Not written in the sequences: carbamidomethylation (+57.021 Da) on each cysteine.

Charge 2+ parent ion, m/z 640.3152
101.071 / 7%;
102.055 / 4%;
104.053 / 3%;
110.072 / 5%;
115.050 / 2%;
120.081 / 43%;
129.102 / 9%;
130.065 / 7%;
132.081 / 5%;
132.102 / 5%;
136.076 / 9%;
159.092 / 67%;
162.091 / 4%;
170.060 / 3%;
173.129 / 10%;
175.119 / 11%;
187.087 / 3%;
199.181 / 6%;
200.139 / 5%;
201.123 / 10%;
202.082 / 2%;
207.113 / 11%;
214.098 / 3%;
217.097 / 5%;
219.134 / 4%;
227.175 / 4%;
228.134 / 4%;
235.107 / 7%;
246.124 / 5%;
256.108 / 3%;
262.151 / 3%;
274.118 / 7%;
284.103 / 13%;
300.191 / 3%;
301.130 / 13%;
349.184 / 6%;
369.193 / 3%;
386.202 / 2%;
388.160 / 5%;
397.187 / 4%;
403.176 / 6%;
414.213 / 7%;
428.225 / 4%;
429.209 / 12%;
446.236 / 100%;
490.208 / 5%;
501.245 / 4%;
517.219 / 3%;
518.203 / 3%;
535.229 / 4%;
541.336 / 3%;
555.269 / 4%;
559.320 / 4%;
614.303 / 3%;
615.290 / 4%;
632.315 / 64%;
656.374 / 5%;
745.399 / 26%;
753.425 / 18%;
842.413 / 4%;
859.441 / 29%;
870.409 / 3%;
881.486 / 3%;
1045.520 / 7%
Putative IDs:
* FSWNLWPSSR (99%)
Modifications: none | Molecular formula: C61H82N16O15 | Theoretical neutral mass: 1278.6146 Da | Error: +1.0 ppm | Intensity explained: 73% | Bonds covered: 8 of 9 | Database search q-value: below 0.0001 | Source protein: Protein transport protein SEC23 (sec23b, A0A8C4IAY9) | Order not fixed by the main ion series: F1-S2
What each peak is: 446.236 y4; 159.092 imm W; 632.315 y5; 120.081 imm F; 859.441 y7; 745.399 y6; 301.130 int WN; 429.209 y4-NH3; 207.113 a2; 175.119 y1; 274.118 int SW; 235.107 b2; 414.213 int WNL; 1045.520 y8; 403.176 b3-H2O; 349.184 y3; 217.097 b2-H2O; 246.124 int SW-CO; 200.139 int NL-CO; 388.160 int SWN; 228.134 int NL; 501.245 int SWNL; 615.290 y5-NH3; 842.413 y7-NH3; 428.225 y4-H2O; 535.229 b4; 256.108 int SW-H2O; 614.303 y5-H2O; 518.203 b4-NH3; 517.219 b4-H2O; 262.151 y2

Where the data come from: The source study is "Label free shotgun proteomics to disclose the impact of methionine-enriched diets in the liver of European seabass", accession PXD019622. The sample originates from Dicentrarchus labrax. Protease for the digest: trypsin. Mass spectrometer: Q Exactive.